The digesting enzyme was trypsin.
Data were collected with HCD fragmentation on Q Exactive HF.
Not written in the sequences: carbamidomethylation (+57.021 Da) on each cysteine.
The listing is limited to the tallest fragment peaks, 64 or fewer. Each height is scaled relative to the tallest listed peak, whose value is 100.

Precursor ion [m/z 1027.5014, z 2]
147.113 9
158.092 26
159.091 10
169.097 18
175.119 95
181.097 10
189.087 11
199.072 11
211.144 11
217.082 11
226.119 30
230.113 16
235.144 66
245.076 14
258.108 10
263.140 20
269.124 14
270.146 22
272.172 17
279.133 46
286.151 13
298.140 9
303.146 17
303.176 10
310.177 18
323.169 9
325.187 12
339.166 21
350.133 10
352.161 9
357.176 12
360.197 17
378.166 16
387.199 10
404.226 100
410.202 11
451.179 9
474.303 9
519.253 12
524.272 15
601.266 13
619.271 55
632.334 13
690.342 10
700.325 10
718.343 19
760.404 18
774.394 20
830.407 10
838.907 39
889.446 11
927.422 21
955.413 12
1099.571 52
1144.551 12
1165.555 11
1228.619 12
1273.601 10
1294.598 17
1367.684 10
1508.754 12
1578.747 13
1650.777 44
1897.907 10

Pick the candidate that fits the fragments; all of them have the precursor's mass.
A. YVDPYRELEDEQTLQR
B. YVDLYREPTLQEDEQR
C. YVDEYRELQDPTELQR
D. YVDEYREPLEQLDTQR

The answer is D, YVDEYREPLEQLDTQR. How many b and y ions does each candidate match? 7 for A, 5 for B, 9 for C and 17 for D.

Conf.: high, 99%
Matched peaks:
m/z 158.092: y1-17
m/z 175.119: y1
m/z 189.087: internal DT-28
m/z 199.072: internal DT-18
m/z 211.144: internal PL
m/z 217.082: internal DT
m/z 230.113: internal TQ
m/z 235.144: a2
m/z 245.076: internal DE
m/z 258.108: internal EQ
m/z 263.140: b2
m/z 286.151: y2-17
m/z 303.176: y2
m/z 357.176: internal QLD
m/z 378.166: b3
m/z 387.199: y3-17
m/z 404.226: y3
m/z 519.253: y4
m/z 632.334: y5
m/z 760.404: y6
m/z 774.394: y12^2
m/z 830.407: y13-17^2
m/z 838.907: y13^2
m/z 889.446: y7
m/z 927.422: a7
m/z 955.413: b7
m/z 1099.571: y9
m/z 1165.555: b9
m/z 1228.619: y10
m/z 1294.598: b10
m/z 1367.684: y11-17
m/z 1650.777: b13